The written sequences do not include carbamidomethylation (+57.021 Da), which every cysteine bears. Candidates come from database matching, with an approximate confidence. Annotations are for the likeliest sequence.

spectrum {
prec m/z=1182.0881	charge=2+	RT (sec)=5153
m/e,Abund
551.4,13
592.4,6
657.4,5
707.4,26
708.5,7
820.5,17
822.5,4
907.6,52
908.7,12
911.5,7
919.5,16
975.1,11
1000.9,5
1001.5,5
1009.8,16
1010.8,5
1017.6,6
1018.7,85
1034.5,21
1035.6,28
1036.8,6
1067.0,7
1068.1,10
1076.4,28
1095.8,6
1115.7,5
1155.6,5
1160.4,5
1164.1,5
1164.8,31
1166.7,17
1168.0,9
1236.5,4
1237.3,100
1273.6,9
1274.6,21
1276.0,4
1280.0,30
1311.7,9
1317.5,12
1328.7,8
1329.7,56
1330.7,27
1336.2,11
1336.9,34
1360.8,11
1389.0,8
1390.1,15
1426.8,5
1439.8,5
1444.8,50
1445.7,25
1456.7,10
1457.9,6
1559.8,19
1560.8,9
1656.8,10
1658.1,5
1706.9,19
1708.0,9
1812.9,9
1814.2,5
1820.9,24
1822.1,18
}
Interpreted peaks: y5 551.4 | y7 707.4 | y8 820.5 | y9 907.6 | y10 1035.6 | y11 1166.7 | y12 1329.7 | y13 1444.8 | y14 1559.8 | y15 1706.9 | y16 1820.9 | y17(2+) 975.1 | y18(2+) 1018.7 | y19(2+) 1076.4 | b6 657.4 | b8 919.5 | b9 1034.5 | b11 1328.7 | b12 1456.7 | b14 1656.8 | b16 1812.9 | y13-H2O 1426.8 | y19-H2O(2+) 1067.0 | b12-NH3 1439.8 | y12-H2O or b11-NH3 1311.7 | y7 isotope 708.5 | y9 isotope 908.7 | y10 isotope 1036.8 | y12 isotope 1330.7 | y13 isotope 1445.7 | b12 isotope 1457.9 | y14 isotope 1560.8 | y15 isotope 1708.0
Call: LVDSKNFDDYMKSLGVGFATR (99%)
Theoretical neutral mass: 2362.1627 Da
Precursor mass error: -0.5 ppm
Explained intensity: 61%
Cleavages seen: 14 of 20
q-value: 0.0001
Protein: Fatty acid-binding protein, heart (Fabp3, P11404)
Order not fixed by the main ion series: L1-V2, G15-V16, G17-R21

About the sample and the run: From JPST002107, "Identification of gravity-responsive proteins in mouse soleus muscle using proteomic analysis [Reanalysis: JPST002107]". Biological source: Mus musculus. Digestion was done with trypsin. MS/MS on LTQ Orbitrap Elite, fragmentation by CID. Low-resolution MS/MS; allow 0.5 m/z on fragment masses.